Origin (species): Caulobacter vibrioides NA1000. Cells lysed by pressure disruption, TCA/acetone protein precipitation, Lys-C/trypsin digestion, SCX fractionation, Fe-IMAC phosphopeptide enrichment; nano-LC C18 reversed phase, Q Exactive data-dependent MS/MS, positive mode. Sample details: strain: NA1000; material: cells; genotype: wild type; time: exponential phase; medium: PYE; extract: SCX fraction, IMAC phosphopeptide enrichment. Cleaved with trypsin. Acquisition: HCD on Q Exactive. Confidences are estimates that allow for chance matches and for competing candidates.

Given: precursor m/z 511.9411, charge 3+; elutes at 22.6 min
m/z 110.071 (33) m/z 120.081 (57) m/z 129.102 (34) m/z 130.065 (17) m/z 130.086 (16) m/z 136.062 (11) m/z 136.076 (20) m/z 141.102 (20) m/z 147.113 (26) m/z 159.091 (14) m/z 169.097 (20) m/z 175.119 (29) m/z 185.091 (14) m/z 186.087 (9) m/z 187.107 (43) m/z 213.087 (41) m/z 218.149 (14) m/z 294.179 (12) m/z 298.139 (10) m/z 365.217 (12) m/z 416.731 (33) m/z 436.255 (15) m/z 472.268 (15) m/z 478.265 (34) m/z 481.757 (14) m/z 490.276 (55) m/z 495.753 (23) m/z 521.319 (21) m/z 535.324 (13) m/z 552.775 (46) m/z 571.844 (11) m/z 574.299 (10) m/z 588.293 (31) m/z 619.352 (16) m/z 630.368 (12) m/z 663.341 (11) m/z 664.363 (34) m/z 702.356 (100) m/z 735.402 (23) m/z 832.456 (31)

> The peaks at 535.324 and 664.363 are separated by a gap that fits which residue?
Here the gap is 129.039, a match for glutamate (E) with its residue mass of 129.043.

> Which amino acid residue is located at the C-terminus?
K = lysine.

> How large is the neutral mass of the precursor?
1532.801 Da, calculated as (m/z − 1.00728) × 3.

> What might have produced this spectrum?
1. RVFSPDPAEVAFAK (99%)

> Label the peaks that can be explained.
y1 (147.11) | y2 (218.15) | y3 (365.22) | y4 (436.26) | y5 (535.32) | y6 (664.36) | y7 (735.40) | y8 (832.46) | y8^2 (416.73) | b4 (490.28) | b6 (702.36) | y1-H2O (129.10) | y1-NH3 (130.09) | b2-NH3^2 (120.08) | b4-H2O (472.27) | internal PA-CO (141.10) | internal PA (169.10) | internal SP (185.09) | internal PD (213.09) | internal PAE (298.14)

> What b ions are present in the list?
b4 and b6.

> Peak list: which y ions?
y1, y2, y3, y4, y5, y6, y7 and y8.

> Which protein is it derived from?
Citrate lyase beta subunit (CCNA_03094, A0A0H3CAR4), residues 288 to 301.

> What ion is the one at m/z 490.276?
Peak m/z 490.276 -> b4: the first 4 residues (RVFS), charge 1+.